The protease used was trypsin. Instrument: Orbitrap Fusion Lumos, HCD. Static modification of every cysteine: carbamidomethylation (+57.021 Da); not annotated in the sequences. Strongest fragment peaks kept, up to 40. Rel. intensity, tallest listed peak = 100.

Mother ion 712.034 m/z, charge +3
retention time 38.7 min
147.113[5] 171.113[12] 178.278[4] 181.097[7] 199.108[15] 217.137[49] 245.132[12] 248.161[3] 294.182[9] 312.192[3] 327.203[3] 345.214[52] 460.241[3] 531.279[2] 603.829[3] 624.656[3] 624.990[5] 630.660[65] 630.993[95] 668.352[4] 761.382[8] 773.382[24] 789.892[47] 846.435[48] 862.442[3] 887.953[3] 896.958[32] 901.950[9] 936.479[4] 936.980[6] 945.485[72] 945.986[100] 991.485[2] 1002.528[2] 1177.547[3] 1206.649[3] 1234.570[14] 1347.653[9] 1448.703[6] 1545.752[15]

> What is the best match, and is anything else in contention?
MLPTLGGEEGVSRIYADPTK
Est. probability: 99%
Close rivals: none

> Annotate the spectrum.
147.113 = y1, 248.161 = y2, 345.214 = y3, 460.241 = y4, 531.279 = y5, 1206.649 = y11, 603.829 = y11(2+), 668.352 = y12(2+), 761.382 = y14(2+), 789.892 = y15(2+), 846.435 = y16(2+), 896.958 = y17(2+), 945.485 = y18(2+), 630.660 = y18(3+), 245.132 = b2, 327.203 = y3-H2O, 887.953 = y17-H2O(2+), 936.479 = y18-H2O(2+), 936.980 = y18-NH3(2+), 217.137 = a2, 171.113 = LG internal, 181.097 = PT-H2O internal, 199.108 = PT internal, 294.182 = LPT-H2O internal, 312.192 = LPT internal, 630.993 = y18(3+) iso1, 945.986 = y18(2+) iso1